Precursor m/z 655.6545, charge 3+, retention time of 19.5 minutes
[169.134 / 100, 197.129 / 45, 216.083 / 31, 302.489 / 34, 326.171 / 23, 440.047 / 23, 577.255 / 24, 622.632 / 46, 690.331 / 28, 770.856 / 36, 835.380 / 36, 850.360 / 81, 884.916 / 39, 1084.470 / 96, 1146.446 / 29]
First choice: VPVEKEQAPHC[Carbamidomethyl]IC[Carbamidomethyl]ANGR, probable, 90%
Modifications: carbamidomethylation on C11 and carbamidomethylation on C13
Molecular formula: C81H133N27O26S2
Calculated mass: 1963.9357 Da
Error: +3.1 ppm
Matched intensity: 83%
Bonds covered: 8 of 16
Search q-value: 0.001
From protein: Alpha-2-macroglobulin (A2M, P01023)
Protein positions: 837-853
Taxon: Homo sapiens
Measured neutral mass: 1963.942 Da
Specificity: one end was not made by the enzyme
Stretches of unproven order: K5-A8, P9-H10, C13-R17
Interpreted peaks:
[169.134 / 100 <a2>, 197.129 / 45 <b2>, 216.083 / 31 <unassigned>, 302.489 / 34 <unassigned>, 326.171 / 23 <int PVE>, 440.047 / 23 <unassigned>, 577.255 / 24 <y5>, 622.632 / 46 <y16^3>, 690.331 / 28 <y6>, 770.856 / 36 <y13^2>, 835.380 / 36 <y14^2>, 850.360 / 81 <y7>, 884.916 / 39 <y15^2>, 1084.470 / 96 <y9>, 1146.446 / 29 <unassigned>]

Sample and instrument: Sample organism: Homo sapiens. The sample: material: depleted plasma; time: baseline; treatment: none (pre-treatment); clinical group: axial spondyloarthritis, responder. The peptides come from proteins digested with trypsin. MS instrument: Q Exactive HF.